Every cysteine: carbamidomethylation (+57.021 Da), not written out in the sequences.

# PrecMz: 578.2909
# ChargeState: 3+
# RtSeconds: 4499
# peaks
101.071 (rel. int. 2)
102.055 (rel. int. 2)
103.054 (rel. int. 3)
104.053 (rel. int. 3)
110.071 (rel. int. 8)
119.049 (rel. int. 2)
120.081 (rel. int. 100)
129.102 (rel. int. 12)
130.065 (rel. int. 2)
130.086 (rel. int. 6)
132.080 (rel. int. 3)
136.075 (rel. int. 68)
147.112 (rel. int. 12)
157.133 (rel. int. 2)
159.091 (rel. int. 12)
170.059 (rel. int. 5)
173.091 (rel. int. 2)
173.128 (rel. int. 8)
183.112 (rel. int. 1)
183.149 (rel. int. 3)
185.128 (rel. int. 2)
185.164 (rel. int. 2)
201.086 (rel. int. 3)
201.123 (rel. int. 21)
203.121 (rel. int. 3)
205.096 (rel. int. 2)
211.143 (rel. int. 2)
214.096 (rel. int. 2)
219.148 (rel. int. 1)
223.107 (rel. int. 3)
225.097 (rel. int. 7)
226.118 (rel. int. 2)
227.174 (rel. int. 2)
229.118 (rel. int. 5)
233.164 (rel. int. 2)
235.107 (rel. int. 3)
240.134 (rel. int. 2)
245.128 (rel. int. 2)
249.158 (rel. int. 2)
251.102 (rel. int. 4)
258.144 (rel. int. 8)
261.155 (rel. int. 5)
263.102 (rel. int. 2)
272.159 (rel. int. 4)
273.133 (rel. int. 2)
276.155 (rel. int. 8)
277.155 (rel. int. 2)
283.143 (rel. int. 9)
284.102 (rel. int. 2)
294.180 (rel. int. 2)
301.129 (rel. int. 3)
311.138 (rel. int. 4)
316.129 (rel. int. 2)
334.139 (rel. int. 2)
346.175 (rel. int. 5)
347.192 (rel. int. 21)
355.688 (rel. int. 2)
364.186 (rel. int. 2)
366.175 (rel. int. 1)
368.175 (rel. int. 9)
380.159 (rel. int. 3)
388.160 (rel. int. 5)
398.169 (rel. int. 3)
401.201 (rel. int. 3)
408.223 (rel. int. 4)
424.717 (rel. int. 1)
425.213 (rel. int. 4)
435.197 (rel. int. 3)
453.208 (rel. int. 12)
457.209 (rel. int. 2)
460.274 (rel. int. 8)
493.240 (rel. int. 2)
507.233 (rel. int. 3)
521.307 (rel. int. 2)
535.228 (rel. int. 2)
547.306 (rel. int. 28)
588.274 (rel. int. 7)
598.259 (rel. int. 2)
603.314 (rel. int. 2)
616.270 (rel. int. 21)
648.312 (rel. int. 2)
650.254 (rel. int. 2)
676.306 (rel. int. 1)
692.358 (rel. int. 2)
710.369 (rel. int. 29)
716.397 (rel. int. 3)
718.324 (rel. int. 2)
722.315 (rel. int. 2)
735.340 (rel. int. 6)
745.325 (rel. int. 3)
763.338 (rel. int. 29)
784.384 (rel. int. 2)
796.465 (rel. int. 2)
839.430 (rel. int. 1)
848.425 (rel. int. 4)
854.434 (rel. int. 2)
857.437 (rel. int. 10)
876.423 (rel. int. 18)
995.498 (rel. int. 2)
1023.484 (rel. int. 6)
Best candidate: DLSHYFLFYSIAEK [firm, 99%]
Monoisotopic mass: 1731.8508 Da
Explained intensity: 80%
Cleavages seen: 11 of 13
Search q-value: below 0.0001
Order not fixed by the main ion series: D1-L2, S3-H4
Peak annotations: y1 at 147.112, y2 at 276.155, y3 at 347.192, y4 at 460.274, y5 at 547.306, y6 at 710.369, y6++ at 355.688, y7 at 857.437, b2 at 229.118, b4 at 453.208, b5 at 616.270, b6 at 763.338, b7 at 876.423, b8 at 1023.484, y1-H2O at 129.102, y1-NH3 at 130.086, y2-H2O at 258.144, y6-H2O at 692.358, y7-H2O at 839.430, b4-H2O at 435.197, b5-H2O at 598.259, b6-H2O at 745.325, a2 at 201.123, a4 at 425.213, a5 at 588.274, a6 at 735.340, a7 at 848.425, a8 at 995.498, int(IA-CO) at 157.133, int(AE-CO) at 173.091, int(IA) at 185.128, int(AE) at 201.086, int(YS-CO) at 223.107, int(SH) at 225.097, int(YS) at 251.102, int(SIA) at 272.159, int(HY-CO) at 273.133, int(YF-CO) at 283.143, int(HY) at 301.129, int(YF) at 311.138, int(YSI-H2O) at 346.175, int(YSI) at 364.186, int(FYS-H2O) at 380.159, int(SHY) at 388.160, int(FYS) at 398.169, int(SIAE) at 401.201, int(SHYF) at 535.228, imm E at 102.055, imm H at 110.071, imm F at 120.081, imm Y at 136.075

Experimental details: Source organism: Actinia fragacea. Sample details: material: nematocysts; extract: SDT buffer protein extract, trypsin digest. Protein cleavage by trypsin. Analysis was carried out on Q Exactive HF.